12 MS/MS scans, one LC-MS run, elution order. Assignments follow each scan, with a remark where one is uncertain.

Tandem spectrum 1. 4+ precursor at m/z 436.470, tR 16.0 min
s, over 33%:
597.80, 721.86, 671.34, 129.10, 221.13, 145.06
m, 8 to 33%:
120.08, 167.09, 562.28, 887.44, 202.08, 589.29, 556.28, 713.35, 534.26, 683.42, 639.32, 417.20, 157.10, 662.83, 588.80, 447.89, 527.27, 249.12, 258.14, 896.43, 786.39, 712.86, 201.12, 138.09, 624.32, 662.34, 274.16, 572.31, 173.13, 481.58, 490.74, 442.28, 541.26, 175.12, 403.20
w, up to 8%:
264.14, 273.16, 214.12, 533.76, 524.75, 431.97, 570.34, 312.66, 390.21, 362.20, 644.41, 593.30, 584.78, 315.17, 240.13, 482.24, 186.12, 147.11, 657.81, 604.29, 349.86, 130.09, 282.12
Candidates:
1) SGGVTFAARPQDH[Carbamidomethyl]SQK (75%)
2) anything else (25%)
Ion assignments:
y1: 147.11
y2++: 138.09
y3: 362.20
y4: 556.28
y7: 896.43
y9++: 562.28
y10++: 597.80
y11++: 671.34
y11+++: 447.89
y12++: 721.86
y12+++: 481.58
b2: 145.06
b3: 202.08
y1-H2O: 129.10
y1-NH3: 130.09
y2-NH3: 258.14
y10-H2O++: 588.80
y10-NH3++: 589.29
y11-H2O++: 662.34
y12-H2O++: 712.86
y12-NH3++: 713.35
p-H2O++++: 431.97
int(GV): 157.10
int(VT-CO): 173.13
int(VT): 201.12
int(GGV): 214.12
int(TF-CO): 221.13
int(TF): 249.12
int(H[Carbamidomethyl]S): 282.12
int(GGVT): 315.17
imm(F): 120.08

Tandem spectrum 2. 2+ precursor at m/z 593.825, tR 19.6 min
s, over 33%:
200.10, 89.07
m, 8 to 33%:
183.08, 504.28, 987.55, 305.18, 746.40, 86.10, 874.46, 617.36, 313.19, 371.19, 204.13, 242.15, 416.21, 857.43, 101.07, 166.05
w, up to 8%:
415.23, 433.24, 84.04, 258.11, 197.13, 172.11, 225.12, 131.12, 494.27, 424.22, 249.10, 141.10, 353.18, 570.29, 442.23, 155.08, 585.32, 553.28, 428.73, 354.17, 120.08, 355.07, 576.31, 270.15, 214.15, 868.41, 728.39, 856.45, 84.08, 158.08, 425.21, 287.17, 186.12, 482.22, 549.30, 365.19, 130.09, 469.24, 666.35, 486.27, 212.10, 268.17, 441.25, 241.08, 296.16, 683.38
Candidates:
1) K[Acetyl]AAQEIVNSGK (90%)
Formula: C50H87N15O18
Ion assignments:
y2: 204.13
y5: 504.28
y6: 617.36
y7: 746.40
y8: 874.46
b2: 242.15
b3: 313.19
b4: 441.25
b5: 570.29
b6: 683.38
y1-NH3: 130.09
y2-H2O: 186.12
y5-H2O: 486.27
y7-H2O: 728.39
y7-NH3++: 365.19
y8-H2O: 856.45
y8-NH3: 857.43
y8-H2O++: 428.73
b2-NH3: 225.12
b3-NH3: 296.16
b4-NH3: 424.22
b6-NH3: 666.35
a2: 214.15
p-NH3++: 585.32
int(QEI-H2O): 353.18
int(QEI): 371.19
int(AQEI): 442.23
imm(E-H2O): 84.04
imm(K-NH3): 84.08
imm(L/I): 86.10
imm(Q): 101.07

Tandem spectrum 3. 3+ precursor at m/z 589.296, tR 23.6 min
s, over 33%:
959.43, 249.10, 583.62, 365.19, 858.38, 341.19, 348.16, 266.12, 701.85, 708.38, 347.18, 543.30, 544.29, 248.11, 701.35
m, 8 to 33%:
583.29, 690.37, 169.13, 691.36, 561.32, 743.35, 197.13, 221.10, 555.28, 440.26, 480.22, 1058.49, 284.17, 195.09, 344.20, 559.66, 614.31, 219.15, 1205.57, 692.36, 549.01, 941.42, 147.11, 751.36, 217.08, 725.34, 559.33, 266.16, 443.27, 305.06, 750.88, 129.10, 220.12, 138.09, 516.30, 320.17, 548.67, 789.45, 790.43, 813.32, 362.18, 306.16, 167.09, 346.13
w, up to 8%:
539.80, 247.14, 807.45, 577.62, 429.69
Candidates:
1) QHVPVFVSDE[Carbamidomethyl]MVGHK (25%)
2) QHVPVFVSD[Carbamidomethyl]EMVGHK (25%)
3) QHVPVFVSDEM[Carbamidomethyl]VGHK (25%)
4) anything else (25%)
Localization is not certain.
Ion assignments for the leading candidate:
y1: 147.11
y2: 284.17
y3: 341.19
y4: 440.26
y8: 959.43
y8++: 480.22
y9: 1058.49
y10: 1205.57
y12++: 701.35
y13++: 750.88
b2: 266.12
b3: 365.19
b5: 561.32
b6: 708.38
b7: 807.45
y1-H2O: 129.10
y2-H2O: 266.16
y8-H2O: 941.42
b2-H2O: 248.11
b2-NH3: 249.10
b3-H2O: 347.18
b3-NH3: 348.16
b5-H2O: 543.30
b5-NH3: 544.29
b6-H2O: 690.37
p-H2O+++: 583.29
p-NH3+++: 583.62
int(GH-CO): 167.09
int(VP-CO): 169.13
int(GH): 195.09
int(VP): 197.13
int(VF-CO): 219.15
int(VF): 247.14
int(PVF): 344.20
int(VPVF): 443.27
y12++ isotope: 701.85

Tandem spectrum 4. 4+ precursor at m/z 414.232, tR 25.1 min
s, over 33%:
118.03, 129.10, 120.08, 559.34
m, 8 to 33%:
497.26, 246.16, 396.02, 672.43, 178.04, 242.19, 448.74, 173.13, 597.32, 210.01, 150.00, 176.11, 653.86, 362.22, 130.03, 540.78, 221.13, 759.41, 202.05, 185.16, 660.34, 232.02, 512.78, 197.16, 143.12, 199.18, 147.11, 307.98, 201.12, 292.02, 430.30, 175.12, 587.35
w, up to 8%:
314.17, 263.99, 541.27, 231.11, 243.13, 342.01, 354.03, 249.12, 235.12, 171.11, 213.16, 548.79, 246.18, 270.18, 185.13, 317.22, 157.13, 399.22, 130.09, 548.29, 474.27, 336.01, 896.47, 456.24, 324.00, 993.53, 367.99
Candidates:
1) FTVLISPHVNK[Carbamidomethyl]DAR (50%)
2) FTVLISPHVNKD[Carbamidomethyl]AR (25%)
3) anything else (25%)
Localization is not certain.
Ion assignments for the leading candidate:
y1: 175.12
y2: 246.16
y5: 660.34
y6: 759.41
y7: 896.47
y7++: 448.74
y8: 993.53
y8++: 497.26
y9++: 540.78
y10++: 597.32
y11++: 653.86
b2: 249.12
b2-H2O: 231.11
a2: 221.13
imm(F): 120.08

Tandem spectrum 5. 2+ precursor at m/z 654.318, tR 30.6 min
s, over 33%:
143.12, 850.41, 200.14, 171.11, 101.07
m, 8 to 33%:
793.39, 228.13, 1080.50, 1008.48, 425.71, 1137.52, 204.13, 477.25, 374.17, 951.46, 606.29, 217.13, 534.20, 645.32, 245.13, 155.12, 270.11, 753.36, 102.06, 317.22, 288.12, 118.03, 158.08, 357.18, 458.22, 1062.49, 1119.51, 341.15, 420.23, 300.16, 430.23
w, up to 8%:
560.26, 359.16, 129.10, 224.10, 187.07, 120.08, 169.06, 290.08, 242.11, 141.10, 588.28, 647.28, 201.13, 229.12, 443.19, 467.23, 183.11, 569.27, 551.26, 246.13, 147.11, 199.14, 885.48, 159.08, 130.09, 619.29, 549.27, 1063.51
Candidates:
1) AVEGTPFE[Carbamidomethyl]C[Carbamidomethyl]LK (30%)
2) AVEGTPFEC[Carbamidomethyl]LK[Carbamidomethyl] (15%)
3) anything else (55%)
Localization is not certain.
Ion assignments for the leading candidate:
y1: 147.11
y3: 420.23
y4: 606.29
y5: 753.36
y6: 850.41
y6++: 425.71
y7: 951.46
y8: 1008.48
y9: 1137.52
y9++: 569.27
b2: 171.11
b3: 300.16
b4: 357.18
b5: 458.22
y1-H2O: 129.10
y1-NH3: 130.09
y4-H2O: 588.28
y7-H2O++: 467.23
y9-H2O: 1119.51
y9-H2O++: 560.26
a2: 143.12
a5: 430.23
p-H2O++: 645.32
int(GT): 159.08
int(EG-H2O): 169.06
int(EG): 187.07
int(PF-CO): 217.13
int(VE): 229.12
int(PF): 245.13
int(EGT-H2O): 270.11
int(EGT): 288.12
imm(E): 102.06
imm(F): 120.08

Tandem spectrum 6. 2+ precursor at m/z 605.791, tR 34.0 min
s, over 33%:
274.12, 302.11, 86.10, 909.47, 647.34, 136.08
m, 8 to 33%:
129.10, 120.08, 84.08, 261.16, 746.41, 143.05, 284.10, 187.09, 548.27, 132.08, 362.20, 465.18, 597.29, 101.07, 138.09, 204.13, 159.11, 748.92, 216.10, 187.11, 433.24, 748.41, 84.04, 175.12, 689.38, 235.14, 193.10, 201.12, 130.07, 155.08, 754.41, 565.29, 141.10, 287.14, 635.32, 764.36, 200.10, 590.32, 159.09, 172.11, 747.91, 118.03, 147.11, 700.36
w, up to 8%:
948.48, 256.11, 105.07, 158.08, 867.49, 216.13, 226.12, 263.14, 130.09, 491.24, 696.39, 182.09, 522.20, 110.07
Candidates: no reliable match

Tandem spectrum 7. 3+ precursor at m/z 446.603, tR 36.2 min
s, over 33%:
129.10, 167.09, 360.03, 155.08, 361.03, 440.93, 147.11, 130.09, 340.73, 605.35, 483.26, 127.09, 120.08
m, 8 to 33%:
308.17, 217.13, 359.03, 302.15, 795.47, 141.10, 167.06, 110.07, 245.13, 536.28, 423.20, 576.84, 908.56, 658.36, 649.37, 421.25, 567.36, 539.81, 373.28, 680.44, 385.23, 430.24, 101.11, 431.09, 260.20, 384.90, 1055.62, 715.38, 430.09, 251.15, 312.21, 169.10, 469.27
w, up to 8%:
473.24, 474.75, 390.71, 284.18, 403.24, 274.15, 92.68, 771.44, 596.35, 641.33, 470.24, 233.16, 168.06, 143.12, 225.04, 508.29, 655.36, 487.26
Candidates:
1) KGPFIDLH[Carbamidomethyl]LLK (75%)
2) anything else (25%)
Ion assignments:
y1: 147.11
y2: 260.20
y3: 373.28
y4: 567.36
y4++: 284.18
y5: 680.44
y5++: 340.73
y6: 795.47
y7: 908.56
y8: 1055.62
y9++: 576.84
y9+++: 384.90
y10++: 605.35
b4: 430.24
b6: 658.36
b7: 771.44
b8++: 483.26
b9++: 539.81
b10++: 596.35
y1-H2O: 129.10
y1-NH3: 130.09
b2-NH3: 169.10
b6-NH3: 641.33
b8-NH3++: 474.75
a1: 101.11
p-NH3+++: 440.93
int(GP-CO): 127.09
int(GP): 155.08
int(PF-CO): 217.13
int(PF): 245.13
int(GPF): 302.15
int(LH[Carbamidomethyl]): 308.17
int(LH[Carbamidomethyl]L): 421.25
int(DLH[Carbamidomethyl]): 423.20
int(PFID): 473.24
int(IDLH[Carbamidomethyl]): 536.28
imm(H): 110.07
imm(F): 120.08

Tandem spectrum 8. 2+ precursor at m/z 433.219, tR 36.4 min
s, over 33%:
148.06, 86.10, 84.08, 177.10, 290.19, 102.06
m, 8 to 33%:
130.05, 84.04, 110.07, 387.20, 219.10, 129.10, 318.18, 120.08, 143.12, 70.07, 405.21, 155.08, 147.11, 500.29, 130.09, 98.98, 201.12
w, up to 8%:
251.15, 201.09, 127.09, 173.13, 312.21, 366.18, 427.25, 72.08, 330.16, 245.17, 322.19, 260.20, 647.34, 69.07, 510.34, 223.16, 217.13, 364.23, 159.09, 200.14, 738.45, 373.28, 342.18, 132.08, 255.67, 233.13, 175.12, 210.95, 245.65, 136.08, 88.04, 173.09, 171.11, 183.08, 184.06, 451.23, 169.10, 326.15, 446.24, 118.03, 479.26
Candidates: none found

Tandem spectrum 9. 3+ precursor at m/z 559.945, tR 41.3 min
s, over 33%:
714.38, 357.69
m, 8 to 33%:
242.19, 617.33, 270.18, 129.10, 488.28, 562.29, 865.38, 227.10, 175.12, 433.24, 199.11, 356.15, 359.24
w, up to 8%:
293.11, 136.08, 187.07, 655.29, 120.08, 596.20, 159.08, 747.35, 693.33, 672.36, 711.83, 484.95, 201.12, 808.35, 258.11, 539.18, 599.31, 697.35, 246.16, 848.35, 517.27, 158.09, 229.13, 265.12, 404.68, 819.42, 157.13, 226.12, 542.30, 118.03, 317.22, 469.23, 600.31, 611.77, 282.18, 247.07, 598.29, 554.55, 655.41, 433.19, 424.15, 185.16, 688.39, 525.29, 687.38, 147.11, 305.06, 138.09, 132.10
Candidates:
1) [Carbamidomethyl]-VLYEMDGVPEELAR (75%)
2) anything else (25%)
Ion assignments:
y1: 175.12
y2: 246.16
y3: 359.24
y4: 488.28
y5: 617.33
y6: 714.38
y6++: 357.69
b2: 270.18
b3: 433.24
b4: 562.29
b5: 693.33
b6: 808.35
b7: 865.38
y1-NH3: 158.09
y2-NH3: 229.13
y5-H2O: 599.31
y6-NH3: 697.35
a1: 129.10
a2: 242.19
int(PE-CO): 199.11
int(PE): 227.10
int(MD): 247.07
int(YE-CO): 265.12
int(YE): 293.11
int(PEE): 356.15
int(YEM): 424.15
int(PEEL): 469.23
int(YEMD): 539.18
imm(Y): 136.08

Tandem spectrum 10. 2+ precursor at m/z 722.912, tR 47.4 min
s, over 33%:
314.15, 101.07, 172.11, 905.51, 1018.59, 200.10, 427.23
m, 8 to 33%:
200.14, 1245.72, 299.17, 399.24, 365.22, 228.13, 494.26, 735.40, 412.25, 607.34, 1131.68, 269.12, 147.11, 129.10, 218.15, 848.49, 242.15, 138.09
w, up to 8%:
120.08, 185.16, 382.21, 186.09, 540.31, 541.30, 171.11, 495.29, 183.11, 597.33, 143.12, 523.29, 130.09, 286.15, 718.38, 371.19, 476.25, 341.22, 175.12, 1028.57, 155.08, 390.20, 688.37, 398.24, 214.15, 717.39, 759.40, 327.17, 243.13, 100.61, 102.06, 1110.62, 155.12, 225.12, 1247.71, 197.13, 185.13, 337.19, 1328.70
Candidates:
1) [Carbamidomethyl]-AANIIGIQIEFAK (70%)
2) anything else (30%)
Ion assignments:
y1: 147.11
y2: 218.15
y3: 365.22
y4: 494.26
y5: 607.34
y6: 735.40
y7: 848.49
y8: 905.51
y9: 1018.59
y10: 1131.68
y11: 1245.72
b2: 200.10
b3: 314.15
b4: 427.23
b5: 540.31
b6: 597.33
y1-H2O: 129.10
y1-NH3: 130.09
y2-H2O: 200.14
y4-H2O: 476.25
y6-H2O: 717.39
y6-NH3: 718.38
b5-NH3: 523.29
a1: 101.07
a2: 172.11
a3: 286.15
a4: 399.24
int(IG-CO): 143.12
int(IG): 171.11
int(AN): 186.09
int(IQ-CO): 214.15
int(IE-H2O): 225.12
int(NI): 228.13
int(IQ): 242.15
int(IE): 243.13
int(ANI): 299.17
int(NII): 341.22
int(QIE): 371.19
int(IEF): 390.20
int(NIIG): 398.24
int(ANII): 412.25
imm(E): 102.06
imm(F): 120.08

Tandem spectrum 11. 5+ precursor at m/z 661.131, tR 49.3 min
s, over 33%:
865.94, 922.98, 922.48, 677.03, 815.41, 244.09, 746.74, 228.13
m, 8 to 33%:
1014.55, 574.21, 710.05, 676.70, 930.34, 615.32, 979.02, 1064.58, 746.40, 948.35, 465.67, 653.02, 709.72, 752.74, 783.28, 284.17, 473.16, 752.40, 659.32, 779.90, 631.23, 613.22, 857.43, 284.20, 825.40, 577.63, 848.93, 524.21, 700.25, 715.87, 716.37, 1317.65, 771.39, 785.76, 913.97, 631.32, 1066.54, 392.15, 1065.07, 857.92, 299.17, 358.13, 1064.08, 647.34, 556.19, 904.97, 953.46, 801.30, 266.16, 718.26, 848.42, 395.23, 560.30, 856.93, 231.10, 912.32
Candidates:
1) [Carbamidomethyl]-DANDTGSTEVQVALLTAQINHLQGHFAEHK (75%)
2) anything else (25%)
Ion assignments:
y2: 284.17
y5: 631.32
y7: 825.40
y8: 953.46
y9: 1066.54
y11: 1317.65
y11++: 659.32
y12++: 715.87
y13++: 779.90
y14++: 815.41
y15++: 865.94
y15+++: 577.63
y16++: 922.48
y16+++: 615.32
y17++: 979.02
y17+++: 653.02
y18++: 1014.55
y18+++: 676.70
y19++: 1064.08
y19+++: 709.72
y20+++: 752.40
b2: 244.09
b3: 358.13
b4: 473.16
b5: 574.21
b6: 631.23
b7: 718.26
b9: 948.35
y2-H2O: 266.16
y13-NH3++: 771.39
y15-H2O++: 856.93
y15-NH3++: 857.43
y16-NH3++: 913.97
b5-H2O: 556.19
b6-H2O: 613.22
b7-H2O: 700.25
b8-H2O: 801.30
b9-H2O: 930.34
int(VQ): 228.13
int(TE): 231.10
int(VAL): 284.20
int(QVA): 299.17
y18+++ isotope: 677.03
y19+++ isotope: 710.05
y12++ isotope: 716.37
y16++ isotope: 922.98
y19++ isotope: 1064.58

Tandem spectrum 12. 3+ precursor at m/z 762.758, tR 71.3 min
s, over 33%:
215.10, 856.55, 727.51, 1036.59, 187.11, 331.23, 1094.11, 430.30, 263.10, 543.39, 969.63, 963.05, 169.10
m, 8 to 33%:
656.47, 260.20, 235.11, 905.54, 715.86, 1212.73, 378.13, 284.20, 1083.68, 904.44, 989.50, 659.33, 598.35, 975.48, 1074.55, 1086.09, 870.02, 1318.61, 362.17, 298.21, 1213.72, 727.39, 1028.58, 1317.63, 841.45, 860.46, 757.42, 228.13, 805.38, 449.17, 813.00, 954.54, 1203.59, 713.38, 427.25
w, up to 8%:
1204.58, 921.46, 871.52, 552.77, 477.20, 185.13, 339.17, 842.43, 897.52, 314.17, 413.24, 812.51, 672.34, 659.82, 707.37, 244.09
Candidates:
1) VDFDADKLK[Acetyl]ENLEALLVALK (85%)
2) anything else (15%)
Formula: C104H172N24O33
Ion assignments:
y2: 260.20
y3: 331.23
y4: 430.30
y5: 543.39
y6: 656.47
y7: 727.51
y8: 856.55
y9: 969.63
y10: 1083.68
y11: 1212.73
y14++: 812.51
y15++: 870.02
y16++: 905.54
y17++: 963.05
y18++: 1036.59
y19++: 1094.11
b2: 215.10
b3: 362.17
b4: 477.20
b8: 904.44
b9: 1074.55
b10: 1203.59
b11: 1317.63
b11++: 659.33
b12++: 715.86
y11-NH3++: 598.35
y17-NH3++: 954.54
a2: 187.11
int(AL): 185.13
int(NL): 228.13
int(DF-CO): 235.11
int(EN): 244.09
int(DF): 263.10
int(LK[Acetyl]): 284.20
int(ALL): 298.21
int(LEA): 314.17
int(DFD): 378.13
int(LK[Acetyl]E): 413.24
int(LEAL): 427.25
int(DFDA): 449.17

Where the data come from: Conditions of this sample: method: data-dependent acquisition. Digestion: trypsin. The technique used to fragment the peptides was HCD.